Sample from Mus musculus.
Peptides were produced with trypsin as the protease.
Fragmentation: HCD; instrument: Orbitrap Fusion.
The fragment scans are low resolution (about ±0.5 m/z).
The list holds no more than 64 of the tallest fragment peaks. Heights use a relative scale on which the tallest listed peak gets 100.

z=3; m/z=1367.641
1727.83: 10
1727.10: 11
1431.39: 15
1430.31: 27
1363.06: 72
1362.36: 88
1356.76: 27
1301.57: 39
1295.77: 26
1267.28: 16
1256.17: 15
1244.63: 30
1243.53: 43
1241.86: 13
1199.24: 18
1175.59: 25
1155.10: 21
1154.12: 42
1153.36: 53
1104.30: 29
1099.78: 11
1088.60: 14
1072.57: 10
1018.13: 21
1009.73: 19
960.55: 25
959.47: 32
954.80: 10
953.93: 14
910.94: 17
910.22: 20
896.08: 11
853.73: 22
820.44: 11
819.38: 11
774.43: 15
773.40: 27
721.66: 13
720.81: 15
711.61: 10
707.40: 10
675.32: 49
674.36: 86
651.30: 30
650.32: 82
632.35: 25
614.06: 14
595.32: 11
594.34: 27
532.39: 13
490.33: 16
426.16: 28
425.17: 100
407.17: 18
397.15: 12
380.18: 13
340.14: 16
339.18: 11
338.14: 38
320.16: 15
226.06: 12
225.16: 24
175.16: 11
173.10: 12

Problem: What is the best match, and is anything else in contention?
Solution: LSHSPQPPNLGDPVEHLSETSGDSLEAMSEGEVPSPFAR
Match confidence: confident

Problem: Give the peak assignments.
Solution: 173.10 [a2+], 175.16 [y1+], 320.16 [b3-H2O+], 338.14 [b3+], 397.15 [a4+], 407.17 [b4-H2O+], 425.17 [b4+], 426.16 [b4+ 13C], 490.33 [y4+], 632.35 [b6-H2O+], 650.32 [b6+], 651.30 [b6+ 13C], 674.36 [y6+], 675.32 [y6+ 13C], 720.81 [b14++], 773.40 [y7+], 774.43 [y7+ 13C], 853.73 [b16++ or y16++], 910.22 [b17++], 959.47 [y9+], 960.55 [y9+ 13C], 1018.13 [b19++], 1088.60 [y10+], 1175.59 [y11+], 1241.86 [b24++], 1243.53 [b12+], 1244.63 [b12+ 13C], 1267.28 [y24++], 1363.06 [b26++]

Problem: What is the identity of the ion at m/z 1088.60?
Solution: That's y10+ at m/z 1088.60, in other words the last 10 residues (EGEVPSPFAR), charge 1+.